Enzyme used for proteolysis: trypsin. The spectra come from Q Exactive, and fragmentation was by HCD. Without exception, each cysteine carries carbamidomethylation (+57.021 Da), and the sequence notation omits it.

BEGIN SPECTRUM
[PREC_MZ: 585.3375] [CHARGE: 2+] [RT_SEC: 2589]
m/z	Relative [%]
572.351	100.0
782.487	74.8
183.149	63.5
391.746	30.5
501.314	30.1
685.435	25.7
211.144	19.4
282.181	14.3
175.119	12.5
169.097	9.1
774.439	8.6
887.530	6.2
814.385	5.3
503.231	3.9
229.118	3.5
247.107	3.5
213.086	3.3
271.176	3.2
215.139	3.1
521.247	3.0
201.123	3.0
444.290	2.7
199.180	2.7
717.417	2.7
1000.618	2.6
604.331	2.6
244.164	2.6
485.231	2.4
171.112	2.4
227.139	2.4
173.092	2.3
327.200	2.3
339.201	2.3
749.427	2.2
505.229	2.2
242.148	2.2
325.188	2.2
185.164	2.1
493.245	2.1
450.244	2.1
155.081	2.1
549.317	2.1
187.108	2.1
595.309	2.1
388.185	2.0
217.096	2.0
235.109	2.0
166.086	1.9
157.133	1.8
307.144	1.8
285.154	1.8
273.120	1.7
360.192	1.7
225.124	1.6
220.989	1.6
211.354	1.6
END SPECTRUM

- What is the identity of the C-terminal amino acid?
  R, that is, arginine.

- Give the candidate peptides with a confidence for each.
  (pyro)-QYIPIAGGVLR [0.99]

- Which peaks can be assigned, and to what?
  y1	175.119
int(IP-CO)	183.149
int(IP)	211.144
int(IAG)	242.148
a2	247.107
y2-NH3	271.176
int(PIA)	282.181
int(AGGV)	285.154
int(GGVL)	327.200
int(PIAG)	339.201
a3	360.192
b3	388.185
y8 2+	391.746
y4	444.290
y5	501.314
y6	572.351
y7	685.435
y8	782.487